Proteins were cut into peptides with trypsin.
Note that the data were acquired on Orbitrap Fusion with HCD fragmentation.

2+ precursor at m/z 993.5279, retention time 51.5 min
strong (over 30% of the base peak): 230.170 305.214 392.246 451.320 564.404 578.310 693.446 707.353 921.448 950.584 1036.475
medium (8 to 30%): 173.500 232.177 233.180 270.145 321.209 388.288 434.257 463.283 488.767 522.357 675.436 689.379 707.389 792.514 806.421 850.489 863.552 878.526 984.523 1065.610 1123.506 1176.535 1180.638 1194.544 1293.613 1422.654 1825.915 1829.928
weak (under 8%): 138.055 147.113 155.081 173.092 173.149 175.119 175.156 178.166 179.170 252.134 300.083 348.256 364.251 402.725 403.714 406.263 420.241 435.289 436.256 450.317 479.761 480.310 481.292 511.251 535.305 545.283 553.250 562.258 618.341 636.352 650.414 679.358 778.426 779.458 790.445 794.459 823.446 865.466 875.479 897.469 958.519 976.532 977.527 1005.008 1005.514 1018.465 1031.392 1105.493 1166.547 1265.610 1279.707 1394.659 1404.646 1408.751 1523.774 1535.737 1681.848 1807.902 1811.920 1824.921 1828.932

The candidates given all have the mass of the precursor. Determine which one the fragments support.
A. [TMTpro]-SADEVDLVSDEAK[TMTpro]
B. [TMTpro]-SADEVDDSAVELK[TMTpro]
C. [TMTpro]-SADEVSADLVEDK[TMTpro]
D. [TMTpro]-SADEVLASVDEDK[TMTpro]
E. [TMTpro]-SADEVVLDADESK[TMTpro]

Candidate B, [TMTpro]-SADEVDDSAVELK[TMTpro].

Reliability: 99%
Assigned peaks:
cleaved tag 305.21
a1+ 364.25
b1+ 392.25
a2+ 435.29
y1+ 451.32
b2+ 463.28
y2+ 564.40
b3+ 578.31
y3-H2O+ 675.44
a4+ 679.36
y3+ 693.45
b4+ 707.35
a5+ 778.43
y4+ 792.51
b5+ 806.42
y5+ 863.55
b6+ 921.45
y6+ 950.58
precursor-H2O++ 984.52
b7-H2O+ 1018.47
b7+ 1036.48
y7+ 1065.61
b8-H2O+ 1105.49
b8+ 1123.51
a9+ 1166.55
b9-H2O+ 1176.54
y8+ 1180.64
b9+ 1194.54
a10+ 1265.61
y9+ 1279.71
b10+ 1293.61
a11+ 1394.66
b11-H2O+ 1404.65
y10+ 1408.75
b11+ 1422.65
y11+ 1523.77
b12+ 1535.74